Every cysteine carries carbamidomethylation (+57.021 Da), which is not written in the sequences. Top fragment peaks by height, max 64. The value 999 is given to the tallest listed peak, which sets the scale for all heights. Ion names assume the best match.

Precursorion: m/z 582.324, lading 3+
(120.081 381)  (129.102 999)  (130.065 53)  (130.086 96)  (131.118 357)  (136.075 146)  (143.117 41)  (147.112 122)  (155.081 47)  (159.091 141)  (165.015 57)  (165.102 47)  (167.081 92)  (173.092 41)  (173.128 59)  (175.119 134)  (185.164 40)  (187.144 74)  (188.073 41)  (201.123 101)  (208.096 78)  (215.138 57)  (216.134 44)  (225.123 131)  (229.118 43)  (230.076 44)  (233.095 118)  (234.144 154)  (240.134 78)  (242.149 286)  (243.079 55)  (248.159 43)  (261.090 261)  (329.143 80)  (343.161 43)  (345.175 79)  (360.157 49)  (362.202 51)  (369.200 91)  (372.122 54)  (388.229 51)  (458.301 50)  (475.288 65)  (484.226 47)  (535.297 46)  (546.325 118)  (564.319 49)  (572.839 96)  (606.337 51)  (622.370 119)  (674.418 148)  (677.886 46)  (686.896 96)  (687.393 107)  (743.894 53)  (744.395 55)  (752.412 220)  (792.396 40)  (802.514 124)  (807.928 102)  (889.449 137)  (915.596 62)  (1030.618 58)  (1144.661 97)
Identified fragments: 147.112 = y1, 234.144 = y2, 362.202 = y3, 475.288 = y4, 546.325 = y5, 674.418 = y6, 802.514 = y7, 915.596 = y8, 458.301 = y8^2, 1030.618 = y9, 1144.661 = y10, 572.839 = y10^2, 622.370 = y11^2, 686.896 = y12^2, 752.412 = y13^2, 242.149 = b2, 129.102 = y1-H2O, 130.086 = y1-NH3, 216.134 = y2-H2O, 345.175 = y3-NH3, 173.092 = y3-NH3^2, 564.319 = y10-NH3^2, 677.886 = y12-H2O^2, 743.894 = y13-NH3^2, 807.928 = y14-NH3^2, 225.123 = b2-NH3, 484.226 = b4-H2O, 329.143 = int VND, 343.161 = int EVN, 360.157 = int MEV, 687.393 = y12^2 M+1, 744.395 = y13-NH3^2 M+1
Candidates:
1. LQMEVNDIKKALQSK (prob. 99%)
Modifications: none
Calculated mass: 1743.9553 Da
Bonds covered: 13 of 14
From protein: SH3 domain-containing kinase-binding protein 1 (SH3KBP1, Q96B97)
Measured neutral mass: 1743.950 Da
Residues the ladder does not order: L1-Q2

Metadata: Species: Homo sapiens. Recorded for this sample: clinical group: rheumatoid arthritis; material: CD14+ monocytes; method: LC-MS/MS Q Exactive. The protein sample was treated with trypsin for digestion. Fragmentation was done with HCD.